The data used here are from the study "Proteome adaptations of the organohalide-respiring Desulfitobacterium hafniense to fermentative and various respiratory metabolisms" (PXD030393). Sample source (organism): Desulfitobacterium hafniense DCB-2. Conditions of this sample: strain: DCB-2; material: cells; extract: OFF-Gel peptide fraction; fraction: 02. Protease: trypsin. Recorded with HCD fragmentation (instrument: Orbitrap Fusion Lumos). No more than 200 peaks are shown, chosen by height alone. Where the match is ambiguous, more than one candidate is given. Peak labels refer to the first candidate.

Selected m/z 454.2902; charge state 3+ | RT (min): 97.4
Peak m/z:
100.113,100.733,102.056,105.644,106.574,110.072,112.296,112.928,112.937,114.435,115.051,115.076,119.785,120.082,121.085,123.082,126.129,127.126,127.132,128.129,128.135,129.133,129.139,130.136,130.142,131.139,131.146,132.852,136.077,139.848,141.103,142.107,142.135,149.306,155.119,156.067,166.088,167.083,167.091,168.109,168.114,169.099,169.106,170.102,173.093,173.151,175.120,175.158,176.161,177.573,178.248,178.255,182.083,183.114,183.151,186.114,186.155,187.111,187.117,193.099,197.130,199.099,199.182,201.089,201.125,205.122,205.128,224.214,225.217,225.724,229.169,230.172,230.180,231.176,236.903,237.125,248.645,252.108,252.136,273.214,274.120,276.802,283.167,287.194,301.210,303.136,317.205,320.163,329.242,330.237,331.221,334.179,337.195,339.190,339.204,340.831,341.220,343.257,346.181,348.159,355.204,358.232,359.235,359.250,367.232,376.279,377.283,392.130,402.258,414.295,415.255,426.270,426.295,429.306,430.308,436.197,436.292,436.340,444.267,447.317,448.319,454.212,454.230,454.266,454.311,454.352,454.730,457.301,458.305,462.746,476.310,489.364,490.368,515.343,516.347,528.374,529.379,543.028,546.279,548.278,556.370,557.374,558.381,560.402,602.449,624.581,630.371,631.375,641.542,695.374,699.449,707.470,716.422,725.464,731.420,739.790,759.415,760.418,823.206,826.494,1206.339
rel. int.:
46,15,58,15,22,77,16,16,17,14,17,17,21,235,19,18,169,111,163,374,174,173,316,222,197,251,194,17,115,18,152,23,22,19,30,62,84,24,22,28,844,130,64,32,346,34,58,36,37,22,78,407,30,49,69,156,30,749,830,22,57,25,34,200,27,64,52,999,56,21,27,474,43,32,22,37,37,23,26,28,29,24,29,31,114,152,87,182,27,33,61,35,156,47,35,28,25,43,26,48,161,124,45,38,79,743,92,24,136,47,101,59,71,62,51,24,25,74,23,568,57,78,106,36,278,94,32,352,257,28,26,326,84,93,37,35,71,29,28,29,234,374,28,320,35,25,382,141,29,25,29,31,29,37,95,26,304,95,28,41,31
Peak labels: 376.279 y1, 489.364 y2, 602.449 y3, 331.221 b1, 402.258 b2, 515.343 b3, 630.371 b4, 759.415 b5, 359.250 y1-NH3, 415.255 y5-NH3++, 731.420 a5, 102.056 immonium E, 230.172 cleaved tag, 126.129 reporter ion, 127.126 reporter ion, 127.132 reporter ion, 128.129 reporter ion, 128.135 reporter ion, 129.133 reporter ion, 129.139 reporter ion, 130.136 reporter ion, 130.142 reporter ion, 131.139 reporter ion, 131.146 reporter ion, 231.176 cleaved tag iso1, 377.283 y1 iso1, 490.368 y2 iso1, 516.347 b3 iso1, 631.375 b4 iso1, 760.418 b5 iso1
Peptide call: (+229.16)-TALDELIK(+229.16)
Est. probability: 0.99
Mods: a TMT 6/10/11-plex tag on the N-terminus and a TMT 6/10/11-plex tag on K8
Chemical formula: C56[13C]8H111N11[15N]2O18
Monoisotopic mass: 1359.8379 Da
Precursor mass error: +8.0 ppm
Matched intensity: 31%
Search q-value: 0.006
From protein: Protein serine/threonine phosphatase (Dhaf_3847, B8FS75)
Position in protein: 47-54
Order not fixed by the main ion series: none